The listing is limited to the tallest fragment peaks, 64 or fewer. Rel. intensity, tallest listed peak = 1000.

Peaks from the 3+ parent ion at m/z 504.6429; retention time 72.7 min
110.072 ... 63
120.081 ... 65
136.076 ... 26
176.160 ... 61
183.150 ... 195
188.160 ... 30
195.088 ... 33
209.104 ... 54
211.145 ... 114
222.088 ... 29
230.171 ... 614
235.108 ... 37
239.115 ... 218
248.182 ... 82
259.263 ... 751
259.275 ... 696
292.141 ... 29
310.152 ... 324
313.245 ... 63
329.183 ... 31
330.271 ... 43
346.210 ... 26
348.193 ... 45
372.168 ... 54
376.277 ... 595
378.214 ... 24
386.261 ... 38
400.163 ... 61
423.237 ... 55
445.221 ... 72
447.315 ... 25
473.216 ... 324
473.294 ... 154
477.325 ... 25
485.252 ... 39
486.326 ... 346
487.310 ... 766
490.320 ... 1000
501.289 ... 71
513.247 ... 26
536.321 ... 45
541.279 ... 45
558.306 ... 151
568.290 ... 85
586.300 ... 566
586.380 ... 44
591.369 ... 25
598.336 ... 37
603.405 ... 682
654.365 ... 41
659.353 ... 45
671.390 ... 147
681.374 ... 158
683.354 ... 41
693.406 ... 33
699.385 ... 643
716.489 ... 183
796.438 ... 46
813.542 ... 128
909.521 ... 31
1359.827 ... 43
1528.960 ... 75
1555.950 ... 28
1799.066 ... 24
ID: THAYLLPLLNK(tmt) 99%
Chemical formula: C69[13C]4H119N16[15N]O17
Monoisotopic mass: 1510.9074 Da
Precursor error: -0.4 ppm
Intensity explained: 64%
Backbone bonds with an ion: 9 of 10
Species: Bacillus subtilis
Precursor neutral mass: 1510.907 Da
Fragment matches: y1 (376.277); y2 (490.320); y3 (603.405); y4 (716.489); y5 (813.542); b2 (239.115); b3 (310.152); b4 (473.216); b5 (586.300); b6 (699.385); b7 (796.438); b8 (909.521); y2-NH3 (473.294); y3-NH3 (586.380); b3-H2O (292.141); b5-H2O (568.290); b6-H2O (681.374); a4 (445.221); a5 (558.306); a6 (671.390); int LP-CO (183.150); int HA (209.104); int LP (211.145); int AY (235.108); int AYL (348.193); int HAY (372.168); int HAYL (485.252); imm H (110.072); imm Y (136.076); tag ion (230.171)

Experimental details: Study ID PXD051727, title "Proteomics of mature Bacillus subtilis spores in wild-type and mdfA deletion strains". Species: Bacillus subtilis PY79. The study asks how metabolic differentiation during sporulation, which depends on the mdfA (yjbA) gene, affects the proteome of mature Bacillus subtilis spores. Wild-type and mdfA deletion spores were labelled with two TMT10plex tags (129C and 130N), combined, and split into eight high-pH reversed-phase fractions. Experimental condition: strain: PY79; material: mature spores; extract: high pH reversed-phase peptide fraction; fraction: 6. The peptides come from proteins digested with trypsin. Instrument for these spectra: Orbitrap Fusion.